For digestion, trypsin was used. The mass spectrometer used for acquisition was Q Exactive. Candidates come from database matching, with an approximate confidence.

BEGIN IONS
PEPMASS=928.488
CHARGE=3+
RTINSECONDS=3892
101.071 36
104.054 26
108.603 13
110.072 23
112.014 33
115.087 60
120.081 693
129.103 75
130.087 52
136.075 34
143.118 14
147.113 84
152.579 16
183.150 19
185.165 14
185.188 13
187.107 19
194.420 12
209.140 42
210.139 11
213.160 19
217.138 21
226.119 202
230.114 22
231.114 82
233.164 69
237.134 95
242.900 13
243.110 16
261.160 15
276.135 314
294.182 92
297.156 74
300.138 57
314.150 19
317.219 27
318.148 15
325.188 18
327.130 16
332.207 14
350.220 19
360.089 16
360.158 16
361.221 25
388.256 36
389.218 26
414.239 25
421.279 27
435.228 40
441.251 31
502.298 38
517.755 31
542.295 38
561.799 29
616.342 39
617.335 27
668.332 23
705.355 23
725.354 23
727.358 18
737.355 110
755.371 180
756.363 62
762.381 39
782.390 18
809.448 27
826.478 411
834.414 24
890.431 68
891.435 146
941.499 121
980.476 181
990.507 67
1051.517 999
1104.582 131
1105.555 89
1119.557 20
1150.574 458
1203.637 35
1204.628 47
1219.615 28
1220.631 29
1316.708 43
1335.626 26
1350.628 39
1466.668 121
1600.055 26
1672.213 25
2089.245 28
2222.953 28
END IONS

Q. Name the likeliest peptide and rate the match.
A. HVISSGSSPQAVMSVLVYDPLNNAGLK (confidence 99%)

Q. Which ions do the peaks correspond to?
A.
Q immonium 101.07
M immonium 104.05
H immonium 110.07
y1-H2O 129.10
y1-NH3 130.09
Y immonium 136.08
y1 147.11
int(VI-CO) 185.17
int(SV) 187.11
a2 209.14
int(VI) 213.16
int(PQ) 226.12
b2 237.13
int(NAG) 243.11
int(PQA) 297.16
int(VMS-H2O) 300.14
y3 317.22
int(VMS) 318.15
int(PLN) 325.19
b3-H2O 332.21
b3 350.22
y4 388.26
y5 502.30
b11-NH3 2+ 517.76
y6 616.34
b7 668.33
b15-H2O 2+ 725.35
b8-H2O 737.36
b8 755.37
b16-NH3 2+ 782.39
y8-NH3 809.45
y8 826.48
b9-H2O 834.41
y9 941.50
b10 980.48
b11 1051.52
y10 1104.58
b12 1150.57
y11 1203.64
y12 1316.71
b14-H2O 1350.63
Probable second peptide in the scan: GAFIMDTQVGAGYTFFK (2+), giving b3 276.14, y2 294.18, b4 389.22, y3 441.25, y4 542.30, y6 762.38